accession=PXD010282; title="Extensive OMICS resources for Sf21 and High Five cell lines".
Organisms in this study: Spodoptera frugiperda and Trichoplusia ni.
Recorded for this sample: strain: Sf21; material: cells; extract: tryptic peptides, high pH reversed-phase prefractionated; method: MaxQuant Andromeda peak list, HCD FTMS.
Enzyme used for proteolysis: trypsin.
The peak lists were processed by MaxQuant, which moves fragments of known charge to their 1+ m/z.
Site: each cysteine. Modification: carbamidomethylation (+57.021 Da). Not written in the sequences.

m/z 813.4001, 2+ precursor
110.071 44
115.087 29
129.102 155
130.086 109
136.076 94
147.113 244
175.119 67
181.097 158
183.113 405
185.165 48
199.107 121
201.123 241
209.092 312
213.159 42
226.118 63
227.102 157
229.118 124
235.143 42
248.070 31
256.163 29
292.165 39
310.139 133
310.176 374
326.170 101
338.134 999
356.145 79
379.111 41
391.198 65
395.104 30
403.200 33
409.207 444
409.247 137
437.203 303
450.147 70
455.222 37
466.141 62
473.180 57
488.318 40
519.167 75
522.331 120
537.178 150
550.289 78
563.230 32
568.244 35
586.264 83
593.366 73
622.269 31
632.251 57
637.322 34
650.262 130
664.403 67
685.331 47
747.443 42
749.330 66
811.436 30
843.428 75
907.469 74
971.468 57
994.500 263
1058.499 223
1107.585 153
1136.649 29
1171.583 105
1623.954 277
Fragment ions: 147.113 -> y1 +K, 310.176 -> y2 +Y, 409.247 -> y3 +V, 522.331 -> y4 +I, 593.366 -> y5 +A, 664.403 -> y6 +A, 811.436 -> y7 +M[+15.9949], 971.468 -> y8 +C, 1058.499 -> y9 +S, 1171.583 -> y10 +L, 227.102 -> b2 +EP, 356.145 -> b3 +E, 129.102 -> y1-H2O, 130.086 -> y1-NH3, 292.165 -> y2-H2O, 747.443 -> y7-CH4SO, 907.469 -> y8-CH4SO, 994.500 -> y9-CH4SO, 1107.585 -> y10-CH4SO, 209.092 -> b2-H2O, 338.134 -> b3-H2O, 437.203 -> b4-H2O, 550.289 -> b5-H2O, 637.322 -> b6-H2O, 199.107 -> a2, 183.113 -> int. LS-H2O, 185.165 -> int. VL-CO, 201.123 -> int. LS, 213.159 -> int. VL, 229.118 -> int. EV, 248.070 -> int. SC, 256.163 -> int. AAI, 326.170 -> int. PEV, 379.111 -> int. CM[+15.9949]A, 395.104 -> int. SCM[+15.9949], 403.200 -> int. M[+15.9949]AAI, 450.147 -> int. CM[+15.9949]AA, 466.141 -> int. SCM[+15.9949]A, 136.076 -> imm. Y
ID: EPEVLSCM[+15.9949]AAIVYK
Probability: 0.99
PTMs: oxidation on M8
Elemental formula: C71H116N16O23S2
Precursor mass error: +1.0 ppm
Explained intensity: 72%
Bonds covered: 12 of 13
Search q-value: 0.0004
Order not shown by the fragments: E1-P2